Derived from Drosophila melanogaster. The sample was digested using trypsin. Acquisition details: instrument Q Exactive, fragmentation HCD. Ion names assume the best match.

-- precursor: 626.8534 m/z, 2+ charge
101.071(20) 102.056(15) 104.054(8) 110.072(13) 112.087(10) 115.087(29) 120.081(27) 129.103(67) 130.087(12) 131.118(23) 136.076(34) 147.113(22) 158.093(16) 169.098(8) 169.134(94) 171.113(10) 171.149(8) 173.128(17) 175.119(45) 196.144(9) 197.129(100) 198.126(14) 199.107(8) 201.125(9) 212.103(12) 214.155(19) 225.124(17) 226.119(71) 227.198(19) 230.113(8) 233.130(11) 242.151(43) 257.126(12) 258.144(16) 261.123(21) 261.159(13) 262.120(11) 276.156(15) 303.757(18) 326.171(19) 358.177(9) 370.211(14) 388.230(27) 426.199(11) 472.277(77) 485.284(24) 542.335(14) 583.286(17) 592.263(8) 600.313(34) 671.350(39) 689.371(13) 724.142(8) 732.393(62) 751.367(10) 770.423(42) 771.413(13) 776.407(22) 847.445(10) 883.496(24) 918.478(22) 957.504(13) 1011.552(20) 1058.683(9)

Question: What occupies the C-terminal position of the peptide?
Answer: R = arginine.

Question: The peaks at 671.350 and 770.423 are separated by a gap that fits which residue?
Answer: Difference 99.073, in line with valine (V) (residue mass 99.068).

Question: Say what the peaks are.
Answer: 175.12 [y1]; 388.23 [y3]; 600.31 [y5]; 671.35 [y6]; 770.42 [y7]; 883.50 [y8]; 1011.55 [y9]; 242.15 [b2]; 370.21 [b3]; 158.09 [y1-NH3]; 583.29 [y5-NH3]; 225.12 [b2-NH3]; 214.16 [a2]; 426.20 [int. PDNV]; 101.07 [imm(Q)]; 112.09 [imm(R-NH3)]

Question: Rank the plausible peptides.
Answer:
  LQQLVAPDNVR, probability 0.99

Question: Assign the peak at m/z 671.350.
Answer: The ion observed at m/z 671.350 is y6. It represents the last 6 residues (APDNVR), charge 1+.

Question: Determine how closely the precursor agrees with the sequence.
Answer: Against the calculated m/z of 626.8540, the error is -1.0 ppm.